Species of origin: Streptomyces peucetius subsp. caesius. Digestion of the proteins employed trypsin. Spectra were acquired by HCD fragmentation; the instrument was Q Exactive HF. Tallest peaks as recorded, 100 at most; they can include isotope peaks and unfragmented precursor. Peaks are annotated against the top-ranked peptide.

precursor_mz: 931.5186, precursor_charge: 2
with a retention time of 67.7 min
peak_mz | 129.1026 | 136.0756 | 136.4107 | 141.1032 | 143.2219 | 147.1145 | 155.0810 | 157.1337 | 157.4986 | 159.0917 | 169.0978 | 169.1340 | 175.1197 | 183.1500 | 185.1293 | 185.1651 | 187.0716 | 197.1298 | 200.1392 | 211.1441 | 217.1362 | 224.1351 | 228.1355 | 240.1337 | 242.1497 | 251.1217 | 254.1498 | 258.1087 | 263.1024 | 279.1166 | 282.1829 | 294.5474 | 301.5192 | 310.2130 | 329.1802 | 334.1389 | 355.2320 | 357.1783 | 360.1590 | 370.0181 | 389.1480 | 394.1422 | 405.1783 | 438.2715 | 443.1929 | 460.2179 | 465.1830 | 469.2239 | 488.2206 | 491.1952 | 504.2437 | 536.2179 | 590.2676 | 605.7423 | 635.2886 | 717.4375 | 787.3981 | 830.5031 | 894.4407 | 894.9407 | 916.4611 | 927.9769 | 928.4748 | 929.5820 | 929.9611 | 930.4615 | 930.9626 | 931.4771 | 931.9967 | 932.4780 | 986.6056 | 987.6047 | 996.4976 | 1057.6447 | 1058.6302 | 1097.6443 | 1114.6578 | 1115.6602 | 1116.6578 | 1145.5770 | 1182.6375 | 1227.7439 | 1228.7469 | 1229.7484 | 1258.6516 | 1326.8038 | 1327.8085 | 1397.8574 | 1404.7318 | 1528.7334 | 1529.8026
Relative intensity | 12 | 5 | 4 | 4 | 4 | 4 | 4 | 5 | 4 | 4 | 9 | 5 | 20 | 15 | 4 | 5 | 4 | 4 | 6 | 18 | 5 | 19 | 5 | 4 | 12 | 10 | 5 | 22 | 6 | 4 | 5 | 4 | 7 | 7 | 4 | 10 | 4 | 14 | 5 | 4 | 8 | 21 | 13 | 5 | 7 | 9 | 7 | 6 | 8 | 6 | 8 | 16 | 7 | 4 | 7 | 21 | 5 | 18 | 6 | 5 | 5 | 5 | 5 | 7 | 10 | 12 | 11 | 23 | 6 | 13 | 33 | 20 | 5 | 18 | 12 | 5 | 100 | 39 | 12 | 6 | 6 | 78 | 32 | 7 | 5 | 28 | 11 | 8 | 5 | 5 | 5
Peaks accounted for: 175.12 = y(1); 717.44 = y(7); 830.50 = y(8); 929.58 = y(9); 986.61 = y(10); 1057.64 = y(11); 1114.66 = y(12); 1227.74 = y(13); 1326.80 = y(14); 1397.86 = y(15); 279.12 = b(2); 394.14 = b(3); 465.18 = b(4); 536.22 = b(5); 635.29 = b(6); 1097.64 = y(12)-NH3; 787.40 = b(8)-H2O; 251.12 = a(2); 157.13 = int(AL-CO); 185.13 = int(AL); 187.07 = int(DA); 228.14 = int(AGV); 242.15 = int(AAV); 258.11 = int(DAA); 263.10 = int(FD); 334.14 = int(FDA); 357.18 = int(DAAV); 405.18 = int(FDAA); 987.60 = y(10) 13C; 1115.66 = y(12) 13C; 1116.66 = y(12) 13C2; 1228.75 = y(13) 13C; 1229.75 = y(13) 13C2; 1327.81 = y(14) 13C
Best hit: MFDAAVIGAGVIGLTSALR 99%
Calculated mass: 1861.0132 Da; Precursor error: +5.1 ppm; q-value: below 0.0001; Measured neutral mass: 1861.023 Da